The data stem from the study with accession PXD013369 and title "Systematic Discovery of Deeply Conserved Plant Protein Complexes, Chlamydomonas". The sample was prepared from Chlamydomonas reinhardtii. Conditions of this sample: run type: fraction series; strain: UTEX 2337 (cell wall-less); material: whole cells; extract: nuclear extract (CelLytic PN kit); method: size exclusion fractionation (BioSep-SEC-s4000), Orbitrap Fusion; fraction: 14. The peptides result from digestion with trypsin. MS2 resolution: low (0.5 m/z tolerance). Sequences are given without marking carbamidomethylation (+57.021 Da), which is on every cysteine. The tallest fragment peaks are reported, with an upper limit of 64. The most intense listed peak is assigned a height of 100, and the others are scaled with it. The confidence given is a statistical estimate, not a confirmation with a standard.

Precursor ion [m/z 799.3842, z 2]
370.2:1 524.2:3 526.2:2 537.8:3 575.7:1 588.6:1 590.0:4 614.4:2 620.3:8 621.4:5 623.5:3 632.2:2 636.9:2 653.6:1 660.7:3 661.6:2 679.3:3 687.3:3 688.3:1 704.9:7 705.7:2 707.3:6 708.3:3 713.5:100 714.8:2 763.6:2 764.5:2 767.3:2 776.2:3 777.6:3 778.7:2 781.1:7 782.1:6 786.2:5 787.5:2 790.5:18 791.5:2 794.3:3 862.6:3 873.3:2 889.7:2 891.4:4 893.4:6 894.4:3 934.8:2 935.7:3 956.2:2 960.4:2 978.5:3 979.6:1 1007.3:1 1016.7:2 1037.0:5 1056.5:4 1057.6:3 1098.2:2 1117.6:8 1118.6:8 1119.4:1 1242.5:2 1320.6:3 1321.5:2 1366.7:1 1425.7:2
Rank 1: ATPSGQYVSSPYGAGR - very high
Modified residues: none
Theoretical neutral mass: 1596.7532 Da
Precursor error: +0.4 ppm
Explained intensity: 56%
Protein match: Phosphofructokinase domain-containing protein (CHLRE_06g262900v5, A8HX70)
Location: 57-72
Neutral mass: 1596.754 Da
Peptide ends: one end was not made by the enzyme
Fragment matches:
370.2 1 unassigned
524.2 3 b6-18
526.2 2 unassigned
537.8 3 unassigned
575.7 1 unassigned
588.6 1 unassigned
590.0 4 unassigned
614.4 2 unassigned
620.3 8 y6
621.4 5 unassigned
623.5 3 unassigned
632.2 2 unassigned
636.9 2 unassigned
653.6 1 unassigned
660.7 3 unassigned
661.6 2 unassigned
679.3 3 unassigned
687.3 3 b7-18
688.3 1 unassigned
704.9 7 unassigned
705.7 2 unassigned
707.3 6 y7
708.3 3 y7 13C
713.5 100 y14^2+
714.8 2 unassigned
763.6 2 unassigned
764.5 2 unassigned
767.3 2 unassigned
776.2 3 unassigned
777.6 3 unassigned
778.7 2 unassigned
781.1 7 unassigned
782.1 6 unassigned
786.2 5 unassigned
787.5 2 unassigned
790.5 18 prec-18^2+
791.5 2 unassigned
794.3 3 y8
862.6 3 unassigned
873.3 2 unassigned
889.7 2 unassigned
891.4 4 b9
893.4 6 y9
894.4 3 y9 13C
934.8 2 unassigned
935.7 3 unassigned
956.2 2 unassigned
960.4 2 b10-18
978.5 3 b10
979.6 1 b10 13C
1007.3 1 unassigned
1016.7 2 unassigned
1037.0 5 unassigned
1056.5 4 y10
1057.6 3 unassigned
1098.2 2 unassigned
1117.6 8 unassigned
1118.6 8 unassigned
1119.4 1 unassigned
1242.5 2 unassigned
1320.6 3 unassigned
1321.5 2 unassigned
1366.7 1 unassigned
1425.7 2 y14